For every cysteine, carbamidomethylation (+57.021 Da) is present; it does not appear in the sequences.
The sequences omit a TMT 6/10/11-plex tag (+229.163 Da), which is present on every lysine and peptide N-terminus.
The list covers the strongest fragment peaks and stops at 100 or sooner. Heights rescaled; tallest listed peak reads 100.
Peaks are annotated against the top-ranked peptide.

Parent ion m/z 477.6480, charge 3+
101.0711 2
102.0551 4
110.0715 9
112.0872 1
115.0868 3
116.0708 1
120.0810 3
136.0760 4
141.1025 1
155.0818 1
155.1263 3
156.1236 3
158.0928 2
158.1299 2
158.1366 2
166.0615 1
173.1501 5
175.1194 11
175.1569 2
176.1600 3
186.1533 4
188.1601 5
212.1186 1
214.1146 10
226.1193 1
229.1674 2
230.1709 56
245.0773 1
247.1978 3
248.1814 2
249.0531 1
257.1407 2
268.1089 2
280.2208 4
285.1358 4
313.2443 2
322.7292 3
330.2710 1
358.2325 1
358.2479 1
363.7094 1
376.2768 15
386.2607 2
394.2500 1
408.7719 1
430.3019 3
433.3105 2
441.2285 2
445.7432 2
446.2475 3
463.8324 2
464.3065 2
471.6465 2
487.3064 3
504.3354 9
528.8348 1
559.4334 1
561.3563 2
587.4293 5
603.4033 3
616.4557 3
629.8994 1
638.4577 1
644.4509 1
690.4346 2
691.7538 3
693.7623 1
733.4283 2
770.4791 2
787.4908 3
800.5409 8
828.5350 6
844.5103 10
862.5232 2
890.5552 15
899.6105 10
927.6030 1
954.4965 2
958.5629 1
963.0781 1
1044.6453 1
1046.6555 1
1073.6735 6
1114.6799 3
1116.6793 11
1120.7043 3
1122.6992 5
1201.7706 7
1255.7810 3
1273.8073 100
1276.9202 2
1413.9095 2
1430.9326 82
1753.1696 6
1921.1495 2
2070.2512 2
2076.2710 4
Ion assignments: 101.0711 (imm. Q); 230.1709 (cleaved tag); 322.7292 (b2^2); 376.2768 (y1); 394.2500 (y5^2); 464.3065 (b5^2); 471.6465 (prec-H2O^3); 487.3064 (y2-NH3); 504.3354 (y2); 559.4334 (a1); 587.4293 (b1); 603.4033 (y3); 616.4557 (a2); 644.4509 (b2); 690.4346 (y4); 787.4908 (y5); 800.5409 (a4); 828.5350 (b4); 844.5103 (y6); 899.6105 (a5); 927.6030 (b5); 1430.9326 (prec)
Proposed sequence: KGPSVQK
Match probability: 90%
Alternatives: -
Modified residues: only the fixed ones | Error: -0.3 ppm | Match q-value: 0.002 | Protein match: Protein lin-28 homolog B (LIN28B, Q6ZN17) | Location: 240-246 | Taxon: Homo sapiens | Observed mass: 1429.922 Da | Order not shown by the fragments: none

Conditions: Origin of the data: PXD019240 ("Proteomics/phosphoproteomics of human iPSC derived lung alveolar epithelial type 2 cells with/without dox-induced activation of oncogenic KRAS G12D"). Sample organism: Homo sapiens. Experimental condition: strain: iPSC line with NKX2-1 GFP and SFTPC tdTomato reporters; material: iPSC-derived alveolar epithelial type 2 cells; genotype: doxycycline-inducible KRAS G12D in AAVS1; extract: whole proteome; tmt mix: doxycycline vs vehicle. The digest was prepared with trypsin. The instrument was Q Exactive HF-X. Multiply charged fragments may be listed at their singly charged m/z, since the data were charge-deconvoluted.